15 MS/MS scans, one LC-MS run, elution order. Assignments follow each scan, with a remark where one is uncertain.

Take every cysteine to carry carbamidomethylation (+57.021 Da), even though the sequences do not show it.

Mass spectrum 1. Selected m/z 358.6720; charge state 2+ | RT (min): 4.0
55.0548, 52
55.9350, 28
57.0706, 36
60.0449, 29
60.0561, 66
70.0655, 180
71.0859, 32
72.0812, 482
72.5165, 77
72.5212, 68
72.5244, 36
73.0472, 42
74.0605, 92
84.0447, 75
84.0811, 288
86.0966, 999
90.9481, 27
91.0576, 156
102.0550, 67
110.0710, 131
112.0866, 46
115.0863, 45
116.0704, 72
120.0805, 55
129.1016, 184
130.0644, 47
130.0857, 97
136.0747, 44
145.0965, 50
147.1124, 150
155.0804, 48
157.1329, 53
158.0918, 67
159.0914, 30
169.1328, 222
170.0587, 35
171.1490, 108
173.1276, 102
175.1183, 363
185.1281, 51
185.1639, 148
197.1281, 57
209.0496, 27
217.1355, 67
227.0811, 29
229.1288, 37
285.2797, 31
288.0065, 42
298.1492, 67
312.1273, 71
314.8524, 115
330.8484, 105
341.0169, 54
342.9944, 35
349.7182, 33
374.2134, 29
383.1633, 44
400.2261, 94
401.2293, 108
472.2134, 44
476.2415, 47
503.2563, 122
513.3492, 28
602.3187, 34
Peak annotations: no ion series assigned
Hits: no peptide assigned
Measured neutral mass: 715.329 Da

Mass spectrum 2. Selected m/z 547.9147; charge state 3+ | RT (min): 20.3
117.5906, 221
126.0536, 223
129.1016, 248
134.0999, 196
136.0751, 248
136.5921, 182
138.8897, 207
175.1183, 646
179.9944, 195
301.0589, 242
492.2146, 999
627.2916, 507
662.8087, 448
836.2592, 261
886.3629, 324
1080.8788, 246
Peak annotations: y1 (175.1183), y10++ (627.2916), y11++ (662.8087), imm(Y) (136.0751)
Hits:
- ESTAYRDGEEETVR: 60%
Measured neutral mass: 1640.722 Da

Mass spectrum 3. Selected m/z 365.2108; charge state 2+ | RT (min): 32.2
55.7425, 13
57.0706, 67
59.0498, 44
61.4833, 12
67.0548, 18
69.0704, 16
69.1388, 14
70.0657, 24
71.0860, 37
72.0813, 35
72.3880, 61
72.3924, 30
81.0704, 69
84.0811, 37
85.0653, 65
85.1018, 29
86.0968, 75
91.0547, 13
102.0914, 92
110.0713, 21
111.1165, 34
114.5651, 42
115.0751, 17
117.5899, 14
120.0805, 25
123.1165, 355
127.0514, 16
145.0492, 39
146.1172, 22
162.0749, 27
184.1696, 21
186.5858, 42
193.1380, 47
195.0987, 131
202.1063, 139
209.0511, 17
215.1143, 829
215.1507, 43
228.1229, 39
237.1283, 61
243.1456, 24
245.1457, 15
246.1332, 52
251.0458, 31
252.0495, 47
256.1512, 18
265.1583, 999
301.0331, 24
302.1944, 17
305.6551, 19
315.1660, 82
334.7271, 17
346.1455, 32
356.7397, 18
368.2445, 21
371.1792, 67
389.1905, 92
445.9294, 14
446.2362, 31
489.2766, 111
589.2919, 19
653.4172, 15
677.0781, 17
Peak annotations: no ion series assigned
Hits: not identified
Measured neutral mass: 728.407 Da

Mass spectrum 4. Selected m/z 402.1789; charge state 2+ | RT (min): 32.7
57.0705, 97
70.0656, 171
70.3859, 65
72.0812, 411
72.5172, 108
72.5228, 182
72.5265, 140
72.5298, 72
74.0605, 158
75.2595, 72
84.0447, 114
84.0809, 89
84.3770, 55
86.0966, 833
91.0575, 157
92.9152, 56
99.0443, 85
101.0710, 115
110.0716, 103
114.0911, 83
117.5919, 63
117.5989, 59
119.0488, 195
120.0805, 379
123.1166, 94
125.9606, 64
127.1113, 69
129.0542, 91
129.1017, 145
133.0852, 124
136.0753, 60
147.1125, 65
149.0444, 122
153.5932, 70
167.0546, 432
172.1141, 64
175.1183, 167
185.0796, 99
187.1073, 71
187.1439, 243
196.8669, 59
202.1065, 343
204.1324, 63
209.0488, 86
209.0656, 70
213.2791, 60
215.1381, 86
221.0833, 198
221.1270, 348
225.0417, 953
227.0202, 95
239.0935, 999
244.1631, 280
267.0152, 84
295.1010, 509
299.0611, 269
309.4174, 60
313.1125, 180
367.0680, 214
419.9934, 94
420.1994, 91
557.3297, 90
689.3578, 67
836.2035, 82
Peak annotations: no ion series assigned
Hits: unknown
Measured neutral mass: 802.343 Da

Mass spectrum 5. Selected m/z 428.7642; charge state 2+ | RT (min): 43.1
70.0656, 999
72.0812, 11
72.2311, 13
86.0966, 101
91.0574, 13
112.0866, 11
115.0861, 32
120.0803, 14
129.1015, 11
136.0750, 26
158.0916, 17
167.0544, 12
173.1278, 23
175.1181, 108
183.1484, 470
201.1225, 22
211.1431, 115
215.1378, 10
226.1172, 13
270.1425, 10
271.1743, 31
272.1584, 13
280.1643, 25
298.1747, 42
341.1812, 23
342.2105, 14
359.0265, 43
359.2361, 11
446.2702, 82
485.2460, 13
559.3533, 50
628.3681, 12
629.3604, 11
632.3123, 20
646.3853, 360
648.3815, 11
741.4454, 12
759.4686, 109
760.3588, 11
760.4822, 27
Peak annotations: y1 (175.1181), y3 (359.2361), y4 (446.2702), y5 (559.3533), y6 (646.3853), y7 (759.4686), b2 (211.1431), b3 (298.1747), y1-NH3 (158.0916), y2-NH3 (271.1743), y3-NH3 (342.2105), y6-NH3 (629.3604), b3-H2O (280.1643), a2 (183.1484), int(LS-CO) (173.1278), int(LS) (201.1225), int(ISA) (272.1584), imm(P) (70.0656), imm(L/I) (86.0966), imm(R-NH3) (112.0866)
Hits:
- PLSISALR: 90%
Molecular formula: C38H69N11O11
Bonds covered: 6 of 7
Measured neutral mass: 855.514 Da
Order taken from the database: A6-L7

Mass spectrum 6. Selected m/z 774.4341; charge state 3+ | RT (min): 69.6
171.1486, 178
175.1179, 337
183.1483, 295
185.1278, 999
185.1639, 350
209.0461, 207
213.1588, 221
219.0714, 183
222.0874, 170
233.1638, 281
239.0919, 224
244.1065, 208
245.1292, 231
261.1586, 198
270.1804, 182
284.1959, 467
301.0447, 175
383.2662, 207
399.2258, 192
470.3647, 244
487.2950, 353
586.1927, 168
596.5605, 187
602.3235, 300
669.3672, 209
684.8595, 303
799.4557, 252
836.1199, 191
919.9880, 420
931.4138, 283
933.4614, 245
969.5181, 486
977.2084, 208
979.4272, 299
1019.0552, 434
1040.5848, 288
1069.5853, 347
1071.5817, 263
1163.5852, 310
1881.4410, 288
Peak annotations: no ion series assigned
Hits: none found
Measured neutral mass: 2320.280 Da

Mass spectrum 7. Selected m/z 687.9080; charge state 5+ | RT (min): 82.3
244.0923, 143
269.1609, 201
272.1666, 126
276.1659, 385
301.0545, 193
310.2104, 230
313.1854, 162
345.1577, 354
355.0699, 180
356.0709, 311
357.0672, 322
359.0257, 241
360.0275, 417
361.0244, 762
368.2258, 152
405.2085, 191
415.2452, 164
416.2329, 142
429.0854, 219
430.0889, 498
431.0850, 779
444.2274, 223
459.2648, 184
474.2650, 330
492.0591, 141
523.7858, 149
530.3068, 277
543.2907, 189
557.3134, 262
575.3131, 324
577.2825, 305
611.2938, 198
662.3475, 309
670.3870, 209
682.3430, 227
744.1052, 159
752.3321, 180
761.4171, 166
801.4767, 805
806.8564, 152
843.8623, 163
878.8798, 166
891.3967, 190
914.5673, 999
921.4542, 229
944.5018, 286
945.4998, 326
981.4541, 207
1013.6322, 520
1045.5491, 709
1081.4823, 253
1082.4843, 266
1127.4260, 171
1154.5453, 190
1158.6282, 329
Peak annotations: y2 (276.1659), y3 (405.2085), y5 (662.3475), y6 (761.4171), y7 (921.4542), y8 (1081.4823), y14++ (878.8798), y8 M+1 (1082.4843)
Hits:
- GYDQPLNDLHNQFHAFDDNLCCVEKETR: 90%
Molecular formula: C146H215N43O50S2
Bonds covered: 7 of 27
Measured neutral mass: 3434.504 Da
Order taken from the database: G1-H14, A15-L20, E24-K25, T27-R28

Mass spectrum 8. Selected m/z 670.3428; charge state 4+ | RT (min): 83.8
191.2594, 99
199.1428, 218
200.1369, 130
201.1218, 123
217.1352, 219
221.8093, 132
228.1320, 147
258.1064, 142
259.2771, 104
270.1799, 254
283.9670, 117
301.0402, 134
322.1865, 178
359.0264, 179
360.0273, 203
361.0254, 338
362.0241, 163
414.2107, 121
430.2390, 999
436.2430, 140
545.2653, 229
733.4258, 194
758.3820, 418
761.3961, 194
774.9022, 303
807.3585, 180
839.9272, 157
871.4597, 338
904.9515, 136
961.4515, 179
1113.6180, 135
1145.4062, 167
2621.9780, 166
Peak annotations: no ion series assigned
Hits: unknown
Measured neutral mass: 2677.342 Da
Some peaks fit a peptide that may have been co-isolated: VVAVGDQVEAAVLNVDPASR (3+, m/z 670.36): b2 (199.1428), b3 (270.1799), y4 (430.2390), y5 (545.2653), y7 (758.3820), y8 (871.4597)

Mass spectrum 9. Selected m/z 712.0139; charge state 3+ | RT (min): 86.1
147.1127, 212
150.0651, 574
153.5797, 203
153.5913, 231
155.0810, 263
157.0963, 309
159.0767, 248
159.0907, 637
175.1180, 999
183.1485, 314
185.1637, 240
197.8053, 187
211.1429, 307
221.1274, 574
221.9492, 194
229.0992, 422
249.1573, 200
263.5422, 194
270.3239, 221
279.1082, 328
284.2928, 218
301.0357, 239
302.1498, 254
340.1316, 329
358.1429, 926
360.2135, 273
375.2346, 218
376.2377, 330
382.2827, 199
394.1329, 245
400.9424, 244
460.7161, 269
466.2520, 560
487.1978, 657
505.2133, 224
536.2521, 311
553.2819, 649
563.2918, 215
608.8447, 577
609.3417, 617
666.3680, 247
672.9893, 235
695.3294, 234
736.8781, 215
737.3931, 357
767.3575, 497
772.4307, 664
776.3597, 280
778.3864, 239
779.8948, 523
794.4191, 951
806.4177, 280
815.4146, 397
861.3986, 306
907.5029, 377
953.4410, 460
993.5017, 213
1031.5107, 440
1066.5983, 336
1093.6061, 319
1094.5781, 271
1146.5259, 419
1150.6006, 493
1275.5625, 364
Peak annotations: no ion series assigned
Hits: not identified
Measured neutral mass: 2133.020 Da

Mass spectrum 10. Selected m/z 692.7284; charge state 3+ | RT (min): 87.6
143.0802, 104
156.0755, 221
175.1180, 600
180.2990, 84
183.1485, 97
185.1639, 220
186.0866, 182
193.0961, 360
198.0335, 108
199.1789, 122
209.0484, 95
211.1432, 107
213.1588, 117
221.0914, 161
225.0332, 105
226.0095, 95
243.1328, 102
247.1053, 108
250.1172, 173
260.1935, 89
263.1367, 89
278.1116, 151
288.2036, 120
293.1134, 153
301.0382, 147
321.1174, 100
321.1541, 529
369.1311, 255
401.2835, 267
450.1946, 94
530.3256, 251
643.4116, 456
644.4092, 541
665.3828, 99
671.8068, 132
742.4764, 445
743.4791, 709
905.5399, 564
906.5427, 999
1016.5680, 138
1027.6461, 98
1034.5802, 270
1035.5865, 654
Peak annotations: y1 (175.1180), y2 (288.2036), y3 (401.2835), y5 (644.4092), y7 (906.5427)
Hits:
- QALTVAEIMRGVYSRILR: 50%
Measured neutral mass: 2075.163 Da
Likely also present: AGGYEYVIEILR (2+, m/z 691.87): b3 (186.0866), y4 (530.3256), y5 (643.4116), y6 (742.4764), y7 (905.5399), y8 (1034.5802)

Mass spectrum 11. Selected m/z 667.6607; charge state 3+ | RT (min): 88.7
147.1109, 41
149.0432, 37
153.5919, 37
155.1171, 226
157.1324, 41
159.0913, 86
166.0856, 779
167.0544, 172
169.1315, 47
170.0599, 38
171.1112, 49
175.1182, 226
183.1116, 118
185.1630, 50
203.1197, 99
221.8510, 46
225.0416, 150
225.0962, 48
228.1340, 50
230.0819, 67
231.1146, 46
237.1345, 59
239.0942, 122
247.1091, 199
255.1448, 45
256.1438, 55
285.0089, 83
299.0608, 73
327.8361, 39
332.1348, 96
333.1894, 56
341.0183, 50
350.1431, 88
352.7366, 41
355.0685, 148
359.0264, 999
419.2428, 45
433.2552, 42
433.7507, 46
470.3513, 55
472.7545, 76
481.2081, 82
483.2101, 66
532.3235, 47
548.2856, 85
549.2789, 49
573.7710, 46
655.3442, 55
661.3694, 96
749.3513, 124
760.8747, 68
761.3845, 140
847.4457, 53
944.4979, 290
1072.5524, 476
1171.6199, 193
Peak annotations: no ion series assigned
Hits: no peptide assigned
Measured neutral mass: 1999.960 Da

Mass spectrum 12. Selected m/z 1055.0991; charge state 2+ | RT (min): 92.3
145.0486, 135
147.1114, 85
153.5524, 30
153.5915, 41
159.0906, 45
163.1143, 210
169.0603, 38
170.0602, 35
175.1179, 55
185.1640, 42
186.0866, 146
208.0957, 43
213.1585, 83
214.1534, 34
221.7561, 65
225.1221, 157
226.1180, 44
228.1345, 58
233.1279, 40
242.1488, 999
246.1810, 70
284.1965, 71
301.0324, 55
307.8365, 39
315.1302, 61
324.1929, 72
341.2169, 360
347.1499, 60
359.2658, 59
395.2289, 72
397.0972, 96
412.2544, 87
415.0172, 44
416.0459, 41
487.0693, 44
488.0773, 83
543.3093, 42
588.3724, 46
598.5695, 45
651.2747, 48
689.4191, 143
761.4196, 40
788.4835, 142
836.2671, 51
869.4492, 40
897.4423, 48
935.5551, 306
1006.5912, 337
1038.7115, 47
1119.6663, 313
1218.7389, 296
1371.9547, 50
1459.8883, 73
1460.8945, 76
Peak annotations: no ion series assigned
Hits: no reliable match
Measured neutral mass: 2108.184 Da

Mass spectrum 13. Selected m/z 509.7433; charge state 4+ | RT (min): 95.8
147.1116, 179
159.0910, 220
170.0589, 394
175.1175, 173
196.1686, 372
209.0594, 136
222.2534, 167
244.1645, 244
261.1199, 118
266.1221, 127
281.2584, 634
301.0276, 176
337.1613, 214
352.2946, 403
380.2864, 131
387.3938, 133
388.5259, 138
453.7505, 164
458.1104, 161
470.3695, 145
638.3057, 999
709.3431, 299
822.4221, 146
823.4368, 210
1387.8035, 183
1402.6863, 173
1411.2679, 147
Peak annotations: no ion series assigned
Hits: not identified
Measured neutral mass: 2034.944 Da

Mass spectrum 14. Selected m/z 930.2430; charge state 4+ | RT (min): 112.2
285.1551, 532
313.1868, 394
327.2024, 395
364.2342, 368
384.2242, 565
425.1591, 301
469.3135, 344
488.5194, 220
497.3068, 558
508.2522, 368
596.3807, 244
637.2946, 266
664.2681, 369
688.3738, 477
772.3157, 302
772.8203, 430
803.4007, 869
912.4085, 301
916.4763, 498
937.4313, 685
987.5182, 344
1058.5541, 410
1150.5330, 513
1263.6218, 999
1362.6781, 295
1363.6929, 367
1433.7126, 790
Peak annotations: no ion series assigned
Hits: no reliable match
Measured neutral mass: 3716.943 Da

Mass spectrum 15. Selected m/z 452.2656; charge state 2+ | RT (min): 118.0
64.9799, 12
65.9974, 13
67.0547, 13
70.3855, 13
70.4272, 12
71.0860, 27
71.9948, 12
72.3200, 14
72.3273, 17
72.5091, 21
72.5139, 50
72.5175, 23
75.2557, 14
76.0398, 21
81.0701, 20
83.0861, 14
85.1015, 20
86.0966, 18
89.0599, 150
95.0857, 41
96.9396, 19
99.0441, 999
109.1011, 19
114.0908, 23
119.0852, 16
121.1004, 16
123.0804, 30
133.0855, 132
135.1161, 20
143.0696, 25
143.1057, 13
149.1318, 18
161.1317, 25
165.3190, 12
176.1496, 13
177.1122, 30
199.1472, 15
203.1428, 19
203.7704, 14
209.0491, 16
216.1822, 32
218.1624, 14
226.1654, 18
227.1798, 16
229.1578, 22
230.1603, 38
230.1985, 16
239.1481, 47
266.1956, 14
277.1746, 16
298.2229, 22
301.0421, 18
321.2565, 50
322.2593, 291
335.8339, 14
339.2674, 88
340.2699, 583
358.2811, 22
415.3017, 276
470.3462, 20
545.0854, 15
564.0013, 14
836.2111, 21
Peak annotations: no ion series assigned
Hits: none found
Measured neutral mass: 902.517 Da

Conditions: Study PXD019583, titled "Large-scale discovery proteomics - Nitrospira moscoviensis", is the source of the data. The sample comes from Nitrospira moscoviensis. Soluble proteins: bead/sonication lysis, TCA precipitation, urea, DTT/IAM, trypsin, high pH RP fractionation (8 fractions). Membranes: French press, ultracentrifugation, DDM solubilisation, LysC/trypsin/chymotrypsin digests, Oasis HLB. Nano-LC DDA on Q Exactive Plus, duplicate injections. Sample details: run type: fraction series; strain: M-1; genome: NZ_CP011801.1; material: cells; medium: NOB mineral salts medium with nitrite; setting: membrane bioreactor, steady state; extract: soluble protein fraction, high pH reversed-phase fractionated; fraction: high pH fraction 8. Protein cleavage by trypsin.